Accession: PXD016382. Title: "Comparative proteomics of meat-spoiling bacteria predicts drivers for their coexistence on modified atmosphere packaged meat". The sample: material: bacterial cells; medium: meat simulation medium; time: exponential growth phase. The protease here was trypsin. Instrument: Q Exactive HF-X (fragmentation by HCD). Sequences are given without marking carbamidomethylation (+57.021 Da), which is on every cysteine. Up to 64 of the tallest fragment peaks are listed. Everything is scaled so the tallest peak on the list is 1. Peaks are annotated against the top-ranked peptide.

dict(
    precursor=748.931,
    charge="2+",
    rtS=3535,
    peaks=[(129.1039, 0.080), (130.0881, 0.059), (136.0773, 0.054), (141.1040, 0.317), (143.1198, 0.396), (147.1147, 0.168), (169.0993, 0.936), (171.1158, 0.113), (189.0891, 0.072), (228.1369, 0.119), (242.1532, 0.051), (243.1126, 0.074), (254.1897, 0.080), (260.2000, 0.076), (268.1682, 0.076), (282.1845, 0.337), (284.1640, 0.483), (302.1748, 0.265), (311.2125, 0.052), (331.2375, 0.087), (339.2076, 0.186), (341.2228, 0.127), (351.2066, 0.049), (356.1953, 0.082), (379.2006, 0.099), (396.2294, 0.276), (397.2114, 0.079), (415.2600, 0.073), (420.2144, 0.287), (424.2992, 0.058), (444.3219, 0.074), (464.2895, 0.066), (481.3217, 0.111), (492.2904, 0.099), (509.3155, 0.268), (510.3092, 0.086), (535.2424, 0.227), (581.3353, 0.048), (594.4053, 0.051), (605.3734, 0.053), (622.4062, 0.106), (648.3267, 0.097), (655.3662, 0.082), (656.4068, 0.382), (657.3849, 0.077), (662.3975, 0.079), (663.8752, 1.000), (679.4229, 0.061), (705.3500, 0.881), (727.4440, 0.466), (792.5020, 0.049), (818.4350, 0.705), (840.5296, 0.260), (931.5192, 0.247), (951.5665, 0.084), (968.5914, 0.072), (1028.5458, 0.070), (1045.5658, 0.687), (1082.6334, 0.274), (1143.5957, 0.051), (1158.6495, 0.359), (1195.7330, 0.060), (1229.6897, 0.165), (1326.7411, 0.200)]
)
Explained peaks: 147.1147 [y1 +K] | 420.2144 [y4 +SGE] | 535.2424 [y5 +D] | 648.3267 [y6 +I] | 705.3500 [y7 +G] | 818.4350 [y8 +L] | 931.5192 [y9 +L] | 1045.5658 [y10 +N] | 1158.6495 [y11 +I] | 1229.6897 [y12 +A] | 1326.7411 [y13 +P] | 663.8752 [y13^2] | 171.1158 [b2 +GI] | 268.1682 [b3 +P] | 339.2076 [b4 +A] | 679.4229 [b7 +INL] | 792.5020 [b8 +L] | 129.1039 [y1-H2O] | 130.0881 [y1-NH3] | 1028.5458 [y10-NH3] | 655.3662 [y13-NH3^2] | 662.3975 [b7-NH3] | 143.1198 [a2] | 311.2125 [a4] | 141.1040 [int. PA-CO] | 169.0993 [int. PA] | 228.1369 [int. IN] | 282.1845 [int. IPA] | 341.2228 [int. INL] | 396.2294 [int. PAIN] | 509.3155 [int. PAINL]
Ranked matches:
* GIPAINLLGIDSGEK | 99%
Chemical formula: C66H113N17O22
Theoretical neutral mass: 1495.8246 Da
Share of listed intensity explained: 68%
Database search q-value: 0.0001
Order not fixed by the main ion series: G1-I2, S12-E14
Apparently also in the isolation window: STLLNQIAPDLALK/2 at m/z 748.95, with 189.0891 [b2] | 260.2000 [y2] | 302.1748 [b3] | 331.2375 [y3] | 415.2600 [b4] | 444.3219 [y4] | 656.4068 [y6] | 727.4440 [y7] | 840.5296 [y8] | 968.5914 [y9] | 1082.6334 [y10]